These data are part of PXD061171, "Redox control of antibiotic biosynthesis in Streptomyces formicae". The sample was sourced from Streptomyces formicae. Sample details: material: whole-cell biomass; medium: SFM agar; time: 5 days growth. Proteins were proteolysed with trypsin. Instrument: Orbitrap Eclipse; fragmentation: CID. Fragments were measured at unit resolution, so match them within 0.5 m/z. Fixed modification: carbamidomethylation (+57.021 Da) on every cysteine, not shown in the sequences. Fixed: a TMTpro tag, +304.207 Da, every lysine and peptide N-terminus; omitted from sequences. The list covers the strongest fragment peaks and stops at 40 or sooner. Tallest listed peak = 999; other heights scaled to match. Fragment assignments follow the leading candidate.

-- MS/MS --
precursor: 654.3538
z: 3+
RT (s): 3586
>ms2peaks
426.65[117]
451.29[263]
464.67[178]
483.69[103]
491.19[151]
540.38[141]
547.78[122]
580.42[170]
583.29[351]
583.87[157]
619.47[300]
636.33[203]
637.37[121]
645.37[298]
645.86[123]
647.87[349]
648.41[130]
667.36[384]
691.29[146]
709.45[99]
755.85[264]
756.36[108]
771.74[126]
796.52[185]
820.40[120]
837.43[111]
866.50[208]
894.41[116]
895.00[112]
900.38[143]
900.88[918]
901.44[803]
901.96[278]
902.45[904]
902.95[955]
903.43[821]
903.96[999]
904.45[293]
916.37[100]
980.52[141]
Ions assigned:
* 451.29 = y1 +K
* 580.42 = y2 +E
* 667.36 = y3 +S
* 796.52 = y4 +E
* 980.52 = y6 +LA
* 771.74 = y10 2+
* 547.78 = b6 2+
* 583.29 = b7 2+ +A
* 647.87 = b8 2+ +E
* 691.29 = b9 2+ +S
* 755.85 = b10 2+ +E
* 491.19 = b5 2+ or y6 2+
Call: DRFEELAESEK, 0.99
PTMs: only the fixed ones | Molecular formula: C73[13C]14H139N17[15N]4O29 | Theoretical neutral mass: 1960.0399 Da | Error: -0.2 ppm | Intensity explained: 23% | Source protein: Uncharacterized protein (KY5_3950, A0A291QBM5) | Species: Streptomyces formicae | Measured neutral mass: 1960.040 Da